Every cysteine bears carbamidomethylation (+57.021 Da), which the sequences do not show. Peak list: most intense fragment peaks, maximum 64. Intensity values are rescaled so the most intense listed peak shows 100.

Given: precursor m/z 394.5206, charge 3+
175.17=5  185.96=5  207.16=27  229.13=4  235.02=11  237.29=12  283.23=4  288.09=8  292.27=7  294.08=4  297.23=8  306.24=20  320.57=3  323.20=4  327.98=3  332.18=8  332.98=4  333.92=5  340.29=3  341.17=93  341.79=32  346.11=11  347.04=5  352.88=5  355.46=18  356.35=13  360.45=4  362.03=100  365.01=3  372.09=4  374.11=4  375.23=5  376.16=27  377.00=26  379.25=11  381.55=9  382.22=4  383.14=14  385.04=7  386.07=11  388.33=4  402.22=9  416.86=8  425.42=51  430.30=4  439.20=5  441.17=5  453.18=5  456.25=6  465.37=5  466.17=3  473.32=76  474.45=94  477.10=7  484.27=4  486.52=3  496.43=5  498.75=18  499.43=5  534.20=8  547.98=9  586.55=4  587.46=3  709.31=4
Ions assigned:
175.17 y1
207.16 a2
235.02 b2
237.29 y4(2+)
288.09 y2
306.24 b6-98(2+)
341.79 b7-98(2+)
346.11 b6-18(2+)
355.46 b6(2+)
362.03 parent-98(3+)
374.11 a3
402.22 y3 or b3
425.42 y8-98(2+)
441.17 b4-98
473.32 y4
474.45 y8(2+)
498.75 y9-98(2+)
547.98 y9(2+)
709.31 b6
Assignment: SFS[Phospho]HGLANLR (firm)
Modifications: phosphorylation on S3
Theoretical neutral mass: 1180.5390 Da
Matched intensity: 57%
Cleavages seen: 5 of 9
Observed mass: 1180.540 Da

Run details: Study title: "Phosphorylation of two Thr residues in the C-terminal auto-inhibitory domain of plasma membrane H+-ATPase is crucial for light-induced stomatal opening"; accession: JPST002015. The biological source of the sample is Arabidopsis thaliana. The study asks how blue light activates the plasma membrane H+-ATPase in Arabidopsis guard cells. Guard cell protoplasts pre-illuminated with red light were given a blue light pulse and sampled before and at timepoints after the pulse for phosphoproteome analysis. Site-directed mutants of AHA1 phosphosites were used to test function. Sample details: material: guard cell protoplasts; extract: phosphopeptides (HAMMOC enrichment). The protease here was trypsin. The spectra were recorded on LTQ Orbitrap. Fragment masses are of low resolution, good to about 0.5 m/z.